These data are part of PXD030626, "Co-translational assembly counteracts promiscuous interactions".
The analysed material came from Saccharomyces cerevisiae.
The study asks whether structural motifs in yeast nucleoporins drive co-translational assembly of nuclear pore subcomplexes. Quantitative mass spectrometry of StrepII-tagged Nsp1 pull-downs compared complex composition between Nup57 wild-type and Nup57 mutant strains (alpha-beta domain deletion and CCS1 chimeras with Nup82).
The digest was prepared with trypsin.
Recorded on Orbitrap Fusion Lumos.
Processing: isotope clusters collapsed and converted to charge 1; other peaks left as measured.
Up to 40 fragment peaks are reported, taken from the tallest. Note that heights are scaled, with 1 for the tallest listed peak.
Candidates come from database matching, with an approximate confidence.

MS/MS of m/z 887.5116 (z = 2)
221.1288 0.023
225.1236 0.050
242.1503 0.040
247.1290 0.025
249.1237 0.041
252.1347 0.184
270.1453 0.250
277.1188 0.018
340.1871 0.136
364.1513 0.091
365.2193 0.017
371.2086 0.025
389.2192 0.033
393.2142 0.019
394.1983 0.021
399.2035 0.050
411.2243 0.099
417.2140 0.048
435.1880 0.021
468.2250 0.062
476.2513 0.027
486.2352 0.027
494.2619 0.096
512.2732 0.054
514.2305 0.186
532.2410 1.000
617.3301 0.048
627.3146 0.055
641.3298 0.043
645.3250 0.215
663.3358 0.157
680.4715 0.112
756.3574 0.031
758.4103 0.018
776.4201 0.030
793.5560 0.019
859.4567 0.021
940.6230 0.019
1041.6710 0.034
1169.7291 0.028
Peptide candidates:
- FETNLQTFLPPLLLK (prob. 90%)
Modifications: none | Chemical formula: C86H136N18O22 | Mass error: +0.6 ppm | Explained intensity: 8% | Cleavages seen: 6 of 14 | Protein: Proteasome component ECM29 (ECM29, P38737) | Position in protein: 30-44 | Stretches of unproven order: F1-E2, T3-L5, P10-K15
Marked peaks:
680.47,y6+
793.56,y7+
940.62,y8+
1041.67,y9+
1169.73,y10+
277.12,b2+
249.12,a2+